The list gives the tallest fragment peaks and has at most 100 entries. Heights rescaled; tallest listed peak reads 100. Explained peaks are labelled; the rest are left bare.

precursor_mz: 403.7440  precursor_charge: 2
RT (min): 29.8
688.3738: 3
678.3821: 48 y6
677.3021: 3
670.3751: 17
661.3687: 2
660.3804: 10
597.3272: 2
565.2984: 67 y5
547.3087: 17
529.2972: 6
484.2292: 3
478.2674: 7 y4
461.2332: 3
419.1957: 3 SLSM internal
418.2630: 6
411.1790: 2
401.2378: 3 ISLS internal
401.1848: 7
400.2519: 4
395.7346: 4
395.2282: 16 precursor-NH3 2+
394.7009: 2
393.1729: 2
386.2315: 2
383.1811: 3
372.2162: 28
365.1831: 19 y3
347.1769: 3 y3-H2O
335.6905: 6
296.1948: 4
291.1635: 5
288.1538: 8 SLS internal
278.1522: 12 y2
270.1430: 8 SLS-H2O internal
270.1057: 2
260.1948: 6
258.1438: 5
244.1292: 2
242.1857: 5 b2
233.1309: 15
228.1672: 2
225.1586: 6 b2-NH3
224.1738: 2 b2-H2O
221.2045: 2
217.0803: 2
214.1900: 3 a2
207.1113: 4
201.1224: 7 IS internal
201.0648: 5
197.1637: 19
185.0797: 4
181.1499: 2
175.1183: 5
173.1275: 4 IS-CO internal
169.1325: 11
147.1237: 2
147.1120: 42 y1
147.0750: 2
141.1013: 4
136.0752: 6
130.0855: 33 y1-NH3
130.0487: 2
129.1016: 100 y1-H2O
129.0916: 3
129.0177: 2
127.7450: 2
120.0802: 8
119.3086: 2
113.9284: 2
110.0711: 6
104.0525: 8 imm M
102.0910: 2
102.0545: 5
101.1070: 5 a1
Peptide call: KISLSMK [high, 99%]
PTMs: none
Formula: C35H67N9O10S
Calculated mass: 805.4732 Da
Mass error: +0.4 ppm
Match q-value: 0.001
Precursor neutral mass: 805.473 Da
Order not shown by the fragments: none

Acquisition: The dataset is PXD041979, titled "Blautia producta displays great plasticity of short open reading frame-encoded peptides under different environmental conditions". Sample from Blautia producta ATCC 27340 = DSM 2950. Proteins were subjected to digestion with trypsin. Fragment ions were generated by HCD.